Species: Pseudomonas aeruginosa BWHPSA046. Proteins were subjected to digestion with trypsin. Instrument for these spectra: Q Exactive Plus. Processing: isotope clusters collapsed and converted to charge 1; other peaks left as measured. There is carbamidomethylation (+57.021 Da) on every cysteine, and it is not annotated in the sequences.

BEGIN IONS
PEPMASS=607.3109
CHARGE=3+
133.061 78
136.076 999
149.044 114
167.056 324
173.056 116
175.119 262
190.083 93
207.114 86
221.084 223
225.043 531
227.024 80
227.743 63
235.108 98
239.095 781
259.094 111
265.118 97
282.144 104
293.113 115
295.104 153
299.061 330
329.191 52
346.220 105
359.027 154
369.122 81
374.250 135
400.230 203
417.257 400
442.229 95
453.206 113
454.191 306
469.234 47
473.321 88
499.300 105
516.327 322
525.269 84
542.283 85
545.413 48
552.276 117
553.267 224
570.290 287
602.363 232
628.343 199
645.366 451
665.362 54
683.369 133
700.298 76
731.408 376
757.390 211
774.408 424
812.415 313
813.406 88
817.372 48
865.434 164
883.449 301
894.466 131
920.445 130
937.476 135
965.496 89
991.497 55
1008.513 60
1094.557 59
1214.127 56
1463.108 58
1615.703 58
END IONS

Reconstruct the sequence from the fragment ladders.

Charge 3+ and m/z 607.3109 put the neutral mass of the precursor at 1818.911 Da.

y series from the C-terminal end, starting value H2O + H+ (19.018):
y1 175.119: +156.101 = R
y2 346.220: +171.101 = K(+43.01)
y3 417.257: +71.037 = A
y4 516.327: +99.070 = V
y5 645.366: +129.039 = E
y6 774.408: +129.042 = E
y7 937.476: +163.068 = Y
y8 1008.513: +71.037 = A
Remainder from the last y ion to MH+: 811.41 = residues not identified by this step

Beginning at a proton (1.007), read the b ions from the N-terminus:
b 570.290: +569.283 = residues not identified by this step
b 683.369: +113.079 = L/I
b 812.415: +129.046 = E
b 883.449: +71.034 = A

What the steps support is (569.283 Da)LEAYEEVAK(+43.01)R; they leave the rest open. I and L are not distinguished.

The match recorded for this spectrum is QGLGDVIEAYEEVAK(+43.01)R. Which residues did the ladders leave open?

QGLGDV weighs 569.281, for the gap of 569.283.
Total: 1818.911 Da calculated, 1818.911 Da from the precursor.

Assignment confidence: highly likely
Marked peaks: imm Y 136.076, internal GD 173.056, y1+ 175.119, internal AY-CO 207.114, internal AY 235.108, internal EE 259.094, internal YE-CO 265.118, b3-NH3+ 282.144, internal YE 293.113, y2-NH3+ 329.191, y2+ 346.220, y3-NH3+ 400.230, y3+ 417.257, b5-H2O+ 453.206, b5-NH3+ 454.191, y7++ 469.234, y4-NH3+ 499.300, y4+ 516.327, b6-H2O+ 552.276, b6-NH3+ 553.267, b6+ 570.290, y5-NH3+ 628.343, y5+ 645.366, b7-H2O+ 665.362, b7+ 683.369, y6-NH3+ 757.390, y6+ 774.408, b8+ 812.415, b9-H2O+ 865.434, b9+ 883.449, y7-NH3+ 920.445, y7+ 937.476, y8-NH3+ 991.497, y8+ 1008.513